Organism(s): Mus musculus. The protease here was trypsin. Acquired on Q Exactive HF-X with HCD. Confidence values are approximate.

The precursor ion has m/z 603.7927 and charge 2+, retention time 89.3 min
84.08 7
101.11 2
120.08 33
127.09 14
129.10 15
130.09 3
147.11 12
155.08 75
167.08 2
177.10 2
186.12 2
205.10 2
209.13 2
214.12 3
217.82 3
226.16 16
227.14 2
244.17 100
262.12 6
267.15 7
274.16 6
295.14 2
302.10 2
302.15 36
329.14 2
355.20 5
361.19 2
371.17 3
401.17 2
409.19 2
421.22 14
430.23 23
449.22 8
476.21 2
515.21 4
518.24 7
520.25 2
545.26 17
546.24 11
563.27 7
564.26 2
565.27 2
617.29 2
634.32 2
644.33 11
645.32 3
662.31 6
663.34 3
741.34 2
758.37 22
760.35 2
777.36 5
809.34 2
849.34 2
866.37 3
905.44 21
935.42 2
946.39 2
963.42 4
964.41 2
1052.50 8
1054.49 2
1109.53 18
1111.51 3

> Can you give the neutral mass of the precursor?
1205.571 Da; that is (m/z − 1.00728) times 2.

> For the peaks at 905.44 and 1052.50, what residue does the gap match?
The gap comes to 147.06. The residue that fits is phenylalanine (F), residue mass 147.07.

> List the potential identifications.
- PGFFNVDGEPK (prob. 99%)

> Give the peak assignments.
y2 = 244.17, b2 = 155.08, b3 = 302.15, immonium F = 120.08, y4 = 430.23, y7 = 758.37, y8 = 905.44, y10 = 1109.53, y5 = 545.26, y2-H2O = 226.16, y1-H2O = 129.10, a2 = 127.09, a4 = 421.22, y1 = 147.11, y6 = 644.33, b5-NH3 = 546.24, b4 = 449.22, y9 = 1052.50, y9-NH3²⁺ = 518.24, immonium K-NH3 = 84.08, internal FF-CO = 267.15, b5 = 563.27, internal FN = 262.12, a3 = 274.16, b7 = 777.36, y3-H2O = 355.20, b9 = 963.42, internal NV = 214.12, y1-NH3 = 130.09, y7-NH3²⁺ = 371.17, internal GF-CO = 177.10, internal NV-CO = 186.12, internal FNV = 361.19, internal FF = 295.14, internal VDGE = 401.17, internal GF = 205.10, immonium K = 101.11, internal FFN = 409.19, internal FNVD = 476.21, y7-NH3 = 741.34, a9 = 935.42, internal DGE = 302.10, b9-NH3 = 946.39, internal NVD = 329.14, y2-NH3 = 227.14

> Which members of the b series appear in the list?
b2, b3, b4, b5, b7 and b9.